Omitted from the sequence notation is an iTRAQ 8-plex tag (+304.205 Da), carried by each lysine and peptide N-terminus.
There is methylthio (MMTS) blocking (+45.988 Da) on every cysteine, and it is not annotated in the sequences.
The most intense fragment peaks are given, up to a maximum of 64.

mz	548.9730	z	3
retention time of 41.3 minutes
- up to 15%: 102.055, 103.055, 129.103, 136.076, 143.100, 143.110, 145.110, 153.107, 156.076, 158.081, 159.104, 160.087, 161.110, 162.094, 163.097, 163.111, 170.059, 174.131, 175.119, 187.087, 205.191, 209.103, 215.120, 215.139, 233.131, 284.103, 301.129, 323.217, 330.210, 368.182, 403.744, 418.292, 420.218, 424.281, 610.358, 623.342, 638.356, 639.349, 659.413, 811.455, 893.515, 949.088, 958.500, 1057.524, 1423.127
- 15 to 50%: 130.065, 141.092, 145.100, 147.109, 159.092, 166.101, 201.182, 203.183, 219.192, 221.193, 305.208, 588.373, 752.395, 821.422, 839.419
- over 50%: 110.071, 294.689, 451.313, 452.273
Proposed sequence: FWNSFAHK
Confidence: 99%
Mods: only the fixed ones; Monoisotopic mass: 1643.9034 Da; Precursor error: -3.8 ppm; Intensity explained: 53%; Bond coverage: 7 of 7; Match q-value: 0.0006; Measured neutral mass: 1643.897 Da; Order taken from the database: none
Peak annotations: immonium H (110.07), y1 (451.31), b1 (452.27), y2++ (294.69), immonium W (159.09), cleaved tag (305.21), y2 (588.37), b4 (839.42), b3 (752.40), b4-H2O (821.42), b2 (638.36), y3 (659.41), int AH (209.10), a1 (424.28), y3++ (330.21), b6 (1057.52), a2 (610.36), int WN (301.13), y5 (893.52), y4++ (403.74)

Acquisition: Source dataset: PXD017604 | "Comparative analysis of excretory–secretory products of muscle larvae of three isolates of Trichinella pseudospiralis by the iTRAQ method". Source organism: Trichinella pseudospiralis. Sample details: material: excretory-secretory products of muscle larvae; time: muscle larva stage; isolates mixed: USA, Australia, Russia (2 channels each). Proteins were proteolysed with trypsin. The mass spectrometer was Q Exactive.